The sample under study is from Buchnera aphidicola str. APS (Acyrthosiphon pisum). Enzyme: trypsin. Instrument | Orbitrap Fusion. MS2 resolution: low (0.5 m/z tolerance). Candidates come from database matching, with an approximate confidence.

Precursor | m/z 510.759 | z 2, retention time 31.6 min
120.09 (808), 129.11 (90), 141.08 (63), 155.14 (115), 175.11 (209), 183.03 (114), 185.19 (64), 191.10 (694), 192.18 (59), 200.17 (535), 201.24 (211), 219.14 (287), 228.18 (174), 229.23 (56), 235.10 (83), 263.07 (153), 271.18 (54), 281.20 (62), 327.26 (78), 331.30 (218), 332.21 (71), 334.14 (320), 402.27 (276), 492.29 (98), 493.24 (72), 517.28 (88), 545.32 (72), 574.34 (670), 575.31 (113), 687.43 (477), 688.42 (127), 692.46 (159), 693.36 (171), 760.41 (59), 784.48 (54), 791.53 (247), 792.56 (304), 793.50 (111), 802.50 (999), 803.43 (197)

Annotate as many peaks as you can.
y7: 802.50
immonium F: 120.09
a2: 191.10
y5: 574.34
y6: 687.43
b3: 334.14
b2: 219.14
y3: 402.27
y1: 175.11
y7 M+1: 803.43
y6 M+1: 688.42
y5 M+1: 575.31
y4: 517.28
y7-H2O: 784.48
y2-NH3: 271.18

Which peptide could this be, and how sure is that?
AFDLGDNLR (confident)

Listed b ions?
b2 and b3.